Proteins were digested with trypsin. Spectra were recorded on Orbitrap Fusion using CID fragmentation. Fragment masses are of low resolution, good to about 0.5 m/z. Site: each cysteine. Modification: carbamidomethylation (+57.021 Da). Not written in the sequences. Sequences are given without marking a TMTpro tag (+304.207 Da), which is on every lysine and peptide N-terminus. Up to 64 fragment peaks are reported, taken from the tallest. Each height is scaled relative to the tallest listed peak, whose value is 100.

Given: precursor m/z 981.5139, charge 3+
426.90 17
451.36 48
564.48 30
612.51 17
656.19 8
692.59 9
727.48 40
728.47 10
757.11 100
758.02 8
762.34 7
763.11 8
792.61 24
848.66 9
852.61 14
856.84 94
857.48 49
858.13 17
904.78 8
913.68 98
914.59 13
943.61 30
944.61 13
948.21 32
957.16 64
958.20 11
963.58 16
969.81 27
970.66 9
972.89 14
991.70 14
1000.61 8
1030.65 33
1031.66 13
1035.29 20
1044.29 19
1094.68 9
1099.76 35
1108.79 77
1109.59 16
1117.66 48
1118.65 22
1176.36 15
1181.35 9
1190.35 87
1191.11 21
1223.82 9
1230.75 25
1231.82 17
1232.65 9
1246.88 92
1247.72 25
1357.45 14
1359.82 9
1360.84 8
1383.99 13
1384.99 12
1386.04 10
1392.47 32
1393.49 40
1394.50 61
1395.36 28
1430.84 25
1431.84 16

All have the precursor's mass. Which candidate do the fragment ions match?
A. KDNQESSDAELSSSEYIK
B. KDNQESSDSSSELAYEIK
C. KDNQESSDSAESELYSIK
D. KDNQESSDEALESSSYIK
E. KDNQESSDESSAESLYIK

Answer A: KDNQESSDAELSSSEYIK. How many b and y ions does each candidate match? 25 for A, 14 for B, 13 for C, 18 for D and 15 for E.

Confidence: very strong
Ion assignments:
- 757.11: b8++
- 913.68: b11++
- 856.84: b10++
- 1246.88: b17++
- 1190.35: b16++
- 1108.79: b15++
- 957.16: b12++
- 1117.66: y7+
- 451.36: y1+
- 727.48: y3+
- 1099.76: b15-H2O++
- 1030.65: y6+
- 948.21: b12-H2O++
- 943.61: y5+
- 564.48: y2+
- 1230.75: y8+
- 1430.84: y10+
- 792.61: b9++
- 1118.65: y7+ isotope
- 1035.29: b14-H2O++
- 1044.29: b14++
- 1231.82: y8+ isotope
- 426.90: b2++
- 612.51: b5++
- 1431.84: y10+ isotope
- 991.70: b13-H2O++
- 852.61: b2+
- 944.61: y5+ isotope
- 1031.66: y6+ isotope
- 728.47: y3+ isotope
- 1359.82: y9+
- 1094.68: b4+
- 1181.35: b16-H2O++
- 1223.82: b5+
- 656.19: b6++
- 1000.61: b13++
- 1360.84: y9+ isotope
- 904.78: b11-H2O++